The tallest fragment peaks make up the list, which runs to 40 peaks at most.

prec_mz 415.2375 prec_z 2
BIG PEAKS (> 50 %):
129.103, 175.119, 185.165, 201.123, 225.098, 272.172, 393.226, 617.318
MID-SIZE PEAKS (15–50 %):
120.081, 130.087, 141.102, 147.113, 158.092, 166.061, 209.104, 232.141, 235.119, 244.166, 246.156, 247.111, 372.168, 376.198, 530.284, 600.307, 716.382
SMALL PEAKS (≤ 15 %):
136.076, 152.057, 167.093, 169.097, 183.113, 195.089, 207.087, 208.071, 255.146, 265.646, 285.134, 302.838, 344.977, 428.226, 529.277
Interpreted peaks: 175.119 -> y1 +R, 246.156 -> y2 +A, 393.226 -> y3 +F, 530.284 -> y4 +H, 265.646 -> y4++, 617.318 -> y5 +S, 716.382 -> y6 +V, 158.092 -> y1-NH3, 376.198 -> y3-NH3, 185.165 -> a2, 207.087 -> int(SH-H2O), 225.098 -> int(SH), 285.134 -> int(HF), 372.168 -> int(SHF), 120.081 -> F immonium
Suggested sequence: LVSHFAR (confidence 0.99)
Mods: none | Chemical formula: C38H60N12O9 | Precursor error: -0.2 ppm | Bond coverage: 6 of 6 | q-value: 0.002 | Protein: Z-ring associated protein G (PMI3667, B4EXL7) | Organism: Proteus mirabilis | Precursor neutral mass: 828.460 Da | Peptide ends: one end was not made by the enzyme | Order not fixed by the main ion series: none

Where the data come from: The study covers Candida albicans and Proteus mirabilis HI4320. The sample: strain: HI4320; medium: KBM cell culture medium; treatment: none (unconditioned medium); time: 5 h. The enzyme used for digestion was trypsin. MS used: Q Exactive HF.